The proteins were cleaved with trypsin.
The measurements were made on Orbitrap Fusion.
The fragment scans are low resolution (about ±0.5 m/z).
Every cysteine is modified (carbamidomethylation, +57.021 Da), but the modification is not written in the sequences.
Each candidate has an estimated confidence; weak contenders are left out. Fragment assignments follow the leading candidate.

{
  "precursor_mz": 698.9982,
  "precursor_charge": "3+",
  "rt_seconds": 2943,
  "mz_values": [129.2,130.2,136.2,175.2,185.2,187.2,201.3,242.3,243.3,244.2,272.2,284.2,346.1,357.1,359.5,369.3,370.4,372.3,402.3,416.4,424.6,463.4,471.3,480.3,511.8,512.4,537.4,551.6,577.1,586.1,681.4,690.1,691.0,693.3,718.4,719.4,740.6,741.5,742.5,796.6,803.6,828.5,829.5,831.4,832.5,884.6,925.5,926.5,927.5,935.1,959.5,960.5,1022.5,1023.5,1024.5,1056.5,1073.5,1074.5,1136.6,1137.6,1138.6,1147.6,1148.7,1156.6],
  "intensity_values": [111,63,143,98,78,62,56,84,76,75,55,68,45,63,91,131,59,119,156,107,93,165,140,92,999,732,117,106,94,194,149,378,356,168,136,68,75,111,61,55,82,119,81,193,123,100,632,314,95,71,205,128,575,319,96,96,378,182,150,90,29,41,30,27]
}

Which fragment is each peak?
{"y1 +R": 175.2, "y6": 741.5, "y7 +S": 828.5, "y8 +P": 925.5, "y8++": 463.4, "y9 +P": 1022.5, "y9++": 511.8, "y10 +N": 1136.6, "b3 +YAH": 372.3, "b4 +V": 471.3, "b6 +SC": 718.4, "b7 +L": 831.4, "b7++": 416.4, "b8 +Q": 959.5, "b8++": 480.3, "b9 +N": 1073.5, "b9++": 537.4, "b10++ +P": 586.1, "b9-NH3": 1056.5, "p-H2O+++": 693.3, "imm. Y": 136.2, "b6 iso1": 719.4, "y6 iso1": 742.5, "y7 iso1": 829.5, "b7 iso1": 832.5, "y8 iso1": 926.5, "b8 iso1": 960.5, "y9 iso1": 1023.5, "b9 iso1": 1074.5, "y10 iso1": 1137.6}

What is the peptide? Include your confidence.
YAHVSCLQNPPSGNFFTR
Confidence in the match: very strong

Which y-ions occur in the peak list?
y1, y6, y7, y8, y9 and y10.

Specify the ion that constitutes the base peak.
m/z 511.8 is identified as y9++, representing the last 9 residues (PPSGNFFTR), charge 2+.

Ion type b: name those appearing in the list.
b3, b4, b6, b7, b8, b9 and b10.